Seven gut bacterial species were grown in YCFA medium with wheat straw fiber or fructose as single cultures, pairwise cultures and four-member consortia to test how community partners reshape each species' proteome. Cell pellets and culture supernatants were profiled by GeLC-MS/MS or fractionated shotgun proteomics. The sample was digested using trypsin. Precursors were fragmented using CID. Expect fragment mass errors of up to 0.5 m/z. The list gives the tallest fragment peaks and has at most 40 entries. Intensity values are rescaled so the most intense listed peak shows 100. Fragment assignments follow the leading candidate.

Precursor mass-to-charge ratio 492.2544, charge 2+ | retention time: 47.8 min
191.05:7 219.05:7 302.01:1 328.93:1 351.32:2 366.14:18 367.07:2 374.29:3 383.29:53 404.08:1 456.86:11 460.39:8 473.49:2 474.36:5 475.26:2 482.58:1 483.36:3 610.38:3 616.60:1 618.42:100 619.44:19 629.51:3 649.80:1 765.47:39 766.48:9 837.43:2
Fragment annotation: [(374.29, "y4"), (618.42, "y6"), (765.47, "y7"), (383.29, "y7++"), (456.86, "y8++"), (219.05, "b2"), (366.14, "b3"), (610.38, "b5"), (837.43, "b8"), (191.05, "a2"), (483.36, "parent-H2O++"), (367.07, "b3 13C"), (619.44, "y6 13C"), (766.48, "y7 13C")]
Assignment: AFM[Oxidation]PFGGIK
Confidence: 99%
Modified residues: oxidation on M3 | Formula: C47H70N10O11S | Calculated mass: 982.4946 Da | Share of listed intensity explained: 91% | Bond coverage: 5 of 8 | Residues whose order the peaks leave open: P4-F5, G6-I8